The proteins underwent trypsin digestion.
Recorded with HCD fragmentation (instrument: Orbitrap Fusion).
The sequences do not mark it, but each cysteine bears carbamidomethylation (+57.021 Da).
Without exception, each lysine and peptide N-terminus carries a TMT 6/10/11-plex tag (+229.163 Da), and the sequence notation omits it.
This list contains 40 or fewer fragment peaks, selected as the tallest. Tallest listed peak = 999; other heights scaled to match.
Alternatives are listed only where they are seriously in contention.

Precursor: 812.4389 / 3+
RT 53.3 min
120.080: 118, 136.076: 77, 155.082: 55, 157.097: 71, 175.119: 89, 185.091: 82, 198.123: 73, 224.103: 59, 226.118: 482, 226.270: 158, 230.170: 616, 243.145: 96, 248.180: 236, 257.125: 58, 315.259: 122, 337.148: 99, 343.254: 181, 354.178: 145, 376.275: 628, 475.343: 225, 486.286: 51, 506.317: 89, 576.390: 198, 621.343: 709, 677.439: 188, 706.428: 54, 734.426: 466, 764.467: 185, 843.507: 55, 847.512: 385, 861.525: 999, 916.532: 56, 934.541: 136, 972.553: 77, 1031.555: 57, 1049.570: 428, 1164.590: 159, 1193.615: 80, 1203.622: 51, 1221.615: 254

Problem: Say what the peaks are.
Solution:
376.275  y1
475.343  y2
576.390  y3
677.439  y4
764.467  y5
861.525  y6
343.254  b1
506.317  b2
621.343  b3
734.426  b4
847.512  b5
934.541  b6
1049.570  b7
1164.590  b8
1221.615  b9
843.507  y6-H2O
972.553  y7-NH3
486.286  y7-H2O++
916.532  b6-H2O
1031.555  b7-H2O
315.259  a1
706.428  a4
1193.615  a9
155.082  GP internal
157.097  PS-CO internal
185.091  PS internal
198.123  PQ-CO internal
226.118  PQ internal
257.125  QQ internal
354.178  PQQ internal
136.076  immonium Y
230.170  intact tag

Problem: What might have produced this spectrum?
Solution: IYDILSDN[Deamidated]GPQQPSTTVK
Est. probability: 99%
Lower-ranked matches: none

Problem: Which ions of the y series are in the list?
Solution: y1, y2, y3, y4, y5 and y6.

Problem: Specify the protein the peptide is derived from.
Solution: Erbin (ERBIN, Q96RT1), residues 883 to 900.

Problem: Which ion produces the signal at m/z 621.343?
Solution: The signal at m/z 621.343 is annotated b3: the first 3 residues (IYD), charge 1+.